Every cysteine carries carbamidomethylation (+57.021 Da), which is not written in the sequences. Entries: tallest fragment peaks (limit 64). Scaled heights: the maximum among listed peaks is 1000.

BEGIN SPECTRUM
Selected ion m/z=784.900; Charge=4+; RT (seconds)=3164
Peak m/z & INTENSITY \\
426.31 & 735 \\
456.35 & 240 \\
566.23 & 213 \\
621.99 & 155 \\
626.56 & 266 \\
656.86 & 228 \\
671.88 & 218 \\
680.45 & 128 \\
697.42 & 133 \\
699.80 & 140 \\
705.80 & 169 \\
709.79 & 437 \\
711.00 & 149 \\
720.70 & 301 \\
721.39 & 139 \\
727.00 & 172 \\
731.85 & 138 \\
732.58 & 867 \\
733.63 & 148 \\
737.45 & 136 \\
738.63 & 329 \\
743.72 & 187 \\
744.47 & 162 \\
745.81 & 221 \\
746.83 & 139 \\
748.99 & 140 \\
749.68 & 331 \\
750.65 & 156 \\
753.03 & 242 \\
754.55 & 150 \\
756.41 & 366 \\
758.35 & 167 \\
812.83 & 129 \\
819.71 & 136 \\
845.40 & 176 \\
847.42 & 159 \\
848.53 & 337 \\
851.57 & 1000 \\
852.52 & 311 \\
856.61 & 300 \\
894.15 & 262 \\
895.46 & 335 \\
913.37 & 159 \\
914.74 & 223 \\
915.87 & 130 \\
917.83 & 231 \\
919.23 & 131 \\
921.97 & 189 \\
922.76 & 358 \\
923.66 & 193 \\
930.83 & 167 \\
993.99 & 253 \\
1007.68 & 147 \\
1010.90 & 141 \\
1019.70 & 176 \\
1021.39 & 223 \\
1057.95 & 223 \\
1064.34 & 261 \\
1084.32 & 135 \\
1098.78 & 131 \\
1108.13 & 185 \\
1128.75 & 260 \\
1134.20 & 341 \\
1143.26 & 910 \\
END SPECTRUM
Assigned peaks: no assignments
Best candidate: unidentified
Measured neutral mass: 3135.571 Da

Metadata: Organisms in this study: Mus musculus and Rattus norvegicus. The sample: material: brain membrane fraction; treatment: affinity purification with anti-RTN4R; method: Orbitrap Elite, CID top10. The enzyme used for digestion was trypsin. Fragment tolerance: 0.5 m/z.